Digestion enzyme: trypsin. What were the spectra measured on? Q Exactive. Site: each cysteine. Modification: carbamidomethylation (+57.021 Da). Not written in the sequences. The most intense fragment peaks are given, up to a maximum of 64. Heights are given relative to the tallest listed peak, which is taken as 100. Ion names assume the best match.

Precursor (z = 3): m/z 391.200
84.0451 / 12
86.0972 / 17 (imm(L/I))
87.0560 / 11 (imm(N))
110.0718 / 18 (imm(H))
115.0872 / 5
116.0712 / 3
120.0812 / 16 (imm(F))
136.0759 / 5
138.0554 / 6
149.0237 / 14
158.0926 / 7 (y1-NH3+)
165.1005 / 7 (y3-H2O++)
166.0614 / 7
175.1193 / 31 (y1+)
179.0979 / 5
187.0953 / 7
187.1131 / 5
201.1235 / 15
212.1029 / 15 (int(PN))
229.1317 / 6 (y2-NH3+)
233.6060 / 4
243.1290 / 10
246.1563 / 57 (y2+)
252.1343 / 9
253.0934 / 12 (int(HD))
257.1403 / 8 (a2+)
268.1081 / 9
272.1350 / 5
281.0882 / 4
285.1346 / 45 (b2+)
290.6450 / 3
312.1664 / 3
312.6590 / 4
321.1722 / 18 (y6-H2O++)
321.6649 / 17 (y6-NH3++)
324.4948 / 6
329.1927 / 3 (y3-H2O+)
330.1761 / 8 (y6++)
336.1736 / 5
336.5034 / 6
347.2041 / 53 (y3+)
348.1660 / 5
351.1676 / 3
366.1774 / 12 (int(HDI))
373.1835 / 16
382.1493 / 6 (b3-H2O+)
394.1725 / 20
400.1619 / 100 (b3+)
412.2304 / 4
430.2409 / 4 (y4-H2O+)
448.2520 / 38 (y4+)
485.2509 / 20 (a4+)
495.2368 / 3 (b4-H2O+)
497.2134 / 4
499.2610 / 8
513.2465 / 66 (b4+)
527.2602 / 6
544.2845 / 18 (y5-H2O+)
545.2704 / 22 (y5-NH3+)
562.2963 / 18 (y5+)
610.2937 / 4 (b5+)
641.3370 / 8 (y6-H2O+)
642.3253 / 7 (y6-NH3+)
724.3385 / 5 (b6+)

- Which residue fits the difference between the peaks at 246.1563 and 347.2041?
  gap=101.0478; residue=threonine (T); residue mass=101.0477

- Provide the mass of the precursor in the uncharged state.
  Evaluating 3 × (m/z − 1.00728) gives 1170.578 Da.

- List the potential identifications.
  FHDIPNTTAR
Confidence in the match: 99%
Runners-up: n/a

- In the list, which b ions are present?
  b2, b3, b4, b5 and b6.